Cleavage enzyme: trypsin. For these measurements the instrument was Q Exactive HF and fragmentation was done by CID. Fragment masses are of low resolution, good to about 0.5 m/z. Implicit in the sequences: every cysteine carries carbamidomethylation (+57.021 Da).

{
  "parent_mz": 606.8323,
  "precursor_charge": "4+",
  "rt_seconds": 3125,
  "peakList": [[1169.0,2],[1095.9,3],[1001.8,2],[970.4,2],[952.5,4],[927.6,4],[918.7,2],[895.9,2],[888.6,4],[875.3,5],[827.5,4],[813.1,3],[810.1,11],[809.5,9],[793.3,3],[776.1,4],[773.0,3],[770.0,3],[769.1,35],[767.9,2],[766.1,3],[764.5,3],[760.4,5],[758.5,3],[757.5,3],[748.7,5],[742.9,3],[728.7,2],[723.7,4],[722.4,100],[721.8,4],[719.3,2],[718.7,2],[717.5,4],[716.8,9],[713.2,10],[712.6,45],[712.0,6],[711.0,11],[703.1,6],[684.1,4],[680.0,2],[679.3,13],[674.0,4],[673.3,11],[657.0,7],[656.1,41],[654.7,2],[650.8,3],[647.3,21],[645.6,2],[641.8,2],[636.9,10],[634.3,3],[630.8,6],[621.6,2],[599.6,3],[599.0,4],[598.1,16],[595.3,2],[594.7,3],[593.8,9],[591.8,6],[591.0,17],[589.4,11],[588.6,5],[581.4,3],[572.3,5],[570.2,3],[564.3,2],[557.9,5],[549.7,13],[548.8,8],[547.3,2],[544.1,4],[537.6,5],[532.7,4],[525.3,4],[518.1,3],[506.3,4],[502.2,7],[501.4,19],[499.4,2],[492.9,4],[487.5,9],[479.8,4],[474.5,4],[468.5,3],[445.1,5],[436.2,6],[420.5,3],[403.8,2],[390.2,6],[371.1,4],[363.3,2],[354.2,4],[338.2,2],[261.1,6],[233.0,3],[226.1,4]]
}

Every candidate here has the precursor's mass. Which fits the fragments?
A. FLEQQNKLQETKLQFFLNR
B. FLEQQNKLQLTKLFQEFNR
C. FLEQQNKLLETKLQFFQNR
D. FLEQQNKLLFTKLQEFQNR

C fits best. Matching b and y ions: 15 for A, 18 for B, 23 for C and 16 for D.

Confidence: 0.99
Assignments:
ion	m/z
y_4	564.3
y_7	952.5
y_10(2+)	656.1
y_11(2+)	712.6
y_12(2+)	769.1
y_14(3+)	593.8
y_16(3+)	679.3
y_17(3+)	722.4
b_2	261.1
b_3	390.2
b_4	518.1
b_7	888.6
b_8(2+)	501.4
b_9-H2O(2+)	548.8
y_10-NH3(2+) or y_10-H2O(2+)	647.3
b_11(2+) or y_16-H2O(3+)	673.3